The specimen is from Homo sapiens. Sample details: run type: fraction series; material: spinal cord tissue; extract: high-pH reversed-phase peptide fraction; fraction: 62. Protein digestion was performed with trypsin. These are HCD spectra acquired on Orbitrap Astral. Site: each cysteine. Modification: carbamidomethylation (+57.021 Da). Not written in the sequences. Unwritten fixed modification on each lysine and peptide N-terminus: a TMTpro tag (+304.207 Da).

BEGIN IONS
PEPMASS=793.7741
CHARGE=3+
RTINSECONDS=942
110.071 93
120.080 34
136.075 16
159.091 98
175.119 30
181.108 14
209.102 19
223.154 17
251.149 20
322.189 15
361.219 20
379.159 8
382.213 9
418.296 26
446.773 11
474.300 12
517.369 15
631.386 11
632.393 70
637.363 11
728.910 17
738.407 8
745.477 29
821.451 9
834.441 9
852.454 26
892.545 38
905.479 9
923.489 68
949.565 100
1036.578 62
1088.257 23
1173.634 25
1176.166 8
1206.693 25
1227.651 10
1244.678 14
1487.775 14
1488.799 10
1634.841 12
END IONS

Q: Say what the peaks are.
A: y1 = 175.119; y3 = 361.219; y4 = 474.300; y5 = 637.363; y6 = 738.407; y7 = 852.454; y8 = 923.489; y9 = 1036.578; y10 = 1173.634; y11 = 1244.678; y13 = 1487.775; y14 = 1634.841; b1 = 418.296; b2 = 517.369; b3 = 632.393; b4 = 745.477; b5 = 892.545; b6 = 949.565; b8 = 1206.693; b10(2+) = 728.910; b12(2+) = 821.451; y7-18 = 834.441; y8-18 = 905.479; y11-17 = 1227.651; internal AH-28 = 181.108; internal AH = 209.102; internal HL-28 = 223.154; internal HL = 251.149; internal AHL = 322.189; internal NTY = 379.159; immonium H = 110.071; immonium F = 120.080; immonium Y = 136.075; immonium W = 159.091

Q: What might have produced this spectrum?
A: LVDLFGWAHLANTYISVR [near certain]

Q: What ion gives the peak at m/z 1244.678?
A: For m/z 1244.678, the assignment is y11: the last 11 residues (AHLANTYISVR), charge 1+.

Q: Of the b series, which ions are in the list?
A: b1, b2, b3, b4, b5, b6, b8, b10 and b12.

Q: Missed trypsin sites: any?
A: No, none.